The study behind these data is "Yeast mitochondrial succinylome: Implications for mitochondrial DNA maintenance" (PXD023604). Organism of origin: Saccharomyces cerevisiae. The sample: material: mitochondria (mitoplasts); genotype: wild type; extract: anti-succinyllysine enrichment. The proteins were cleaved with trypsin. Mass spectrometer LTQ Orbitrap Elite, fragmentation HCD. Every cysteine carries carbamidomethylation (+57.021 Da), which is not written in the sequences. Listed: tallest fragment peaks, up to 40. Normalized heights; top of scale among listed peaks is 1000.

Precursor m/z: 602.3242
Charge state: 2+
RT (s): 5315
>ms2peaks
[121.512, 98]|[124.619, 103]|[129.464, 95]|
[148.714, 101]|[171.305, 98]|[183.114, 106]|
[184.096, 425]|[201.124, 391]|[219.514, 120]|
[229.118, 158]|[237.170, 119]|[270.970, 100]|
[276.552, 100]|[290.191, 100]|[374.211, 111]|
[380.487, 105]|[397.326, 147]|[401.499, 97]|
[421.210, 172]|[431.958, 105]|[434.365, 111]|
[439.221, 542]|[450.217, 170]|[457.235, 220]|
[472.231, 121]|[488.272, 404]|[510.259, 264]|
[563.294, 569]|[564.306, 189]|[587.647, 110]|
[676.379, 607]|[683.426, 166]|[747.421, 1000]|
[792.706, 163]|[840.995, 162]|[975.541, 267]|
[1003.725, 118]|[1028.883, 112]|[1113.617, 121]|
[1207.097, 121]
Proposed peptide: EVK(+100.02)AILM(+15.99)QR 0.99
Modifications: succinylation on K3 and oxidation on M7 | Molecular formula: C51H90N14O17S | Error: +0.8 ppm | Bond coverage: 5 of 8 | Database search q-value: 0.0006 | Species: Saccharomyces cerevisiae | Measured neutral mass: 1202.634 Da | Order not fixed by the main ion series: E1-V2, M7-R9
Ions assigned: a2 = 201.124 | b2 = 229.118 | y6^2 = 374.211 | b3-18 = 439.221 | y3 = 450.217 | b3 = 457.235 | y7^2 = 488.272 | b4-18 = 510.259 | y4 = 563.294 | y5 = 676.379 | y6-64 = 683.426 | y6 = 747.421 | y7 = 975.541